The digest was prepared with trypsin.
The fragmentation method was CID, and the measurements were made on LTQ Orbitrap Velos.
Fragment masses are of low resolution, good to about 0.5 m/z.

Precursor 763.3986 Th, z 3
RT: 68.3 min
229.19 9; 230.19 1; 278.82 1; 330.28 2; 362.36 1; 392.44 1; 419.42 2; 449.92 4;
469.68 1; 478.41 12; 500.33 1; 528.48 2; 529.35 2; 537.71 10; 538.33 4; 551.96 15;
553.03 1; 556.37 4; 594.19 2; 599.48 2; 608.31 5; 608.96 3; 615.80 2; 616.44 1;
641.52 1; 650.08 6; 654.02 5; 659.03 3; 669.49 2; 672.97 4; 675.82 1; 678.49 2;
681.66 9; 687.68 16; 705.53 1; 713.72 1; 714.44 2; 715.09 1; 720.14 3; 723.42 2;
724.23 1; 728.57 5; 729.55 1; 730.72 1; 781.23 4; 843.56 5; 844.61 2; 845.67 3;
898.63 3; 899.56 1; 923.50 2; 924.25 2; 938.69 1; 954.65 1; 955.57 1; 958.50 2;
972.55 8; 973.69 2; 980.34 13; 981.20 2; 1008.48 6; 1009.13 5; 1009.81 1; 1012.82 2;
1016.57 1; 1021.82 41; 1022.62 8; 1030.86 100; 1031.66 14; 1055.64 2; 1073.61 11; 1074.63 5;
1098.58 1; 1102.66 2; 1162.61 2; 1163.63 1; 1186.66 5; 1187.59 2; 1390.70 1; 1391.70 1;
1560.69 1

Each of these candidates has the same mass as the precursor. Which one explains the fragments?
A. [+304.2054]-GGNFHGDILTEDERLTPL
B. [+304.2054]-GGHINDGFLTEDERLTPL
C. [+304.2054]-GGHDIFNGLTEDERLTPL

Option B.

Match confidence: almost certain
Peak labels:
b_16++: 1030.86
b_16-H2O++: 1021.82
b_16+++ or y_12-NH3++: 687.68
b_8++: 551.96
b_15++: 980.34
b_7++: 478.41
y_9: 1073.61
y_9++: 537.71
y_2: 229.19
y_8: 972.55
b_10-H2O++: 650.08
y_6: 728.57
y_7: 843.56
b_9++: 608.31
y_10: 1186.66
b_3: 556.37
b_6++: 449.92
b_3-H2O: 538.33
b_12++: 781.23
b_6: 898.63
b_13++: 845.67
b_14++: 923.50
y_10 isotope: 1187.59
b_4: 669.49
y_5: 599.48
y_7 isotope: 844.61
b_8: 1102.66
y_8 isotope: 973.69
y_6 isotope: 729.55
b_6 isotope: 899.56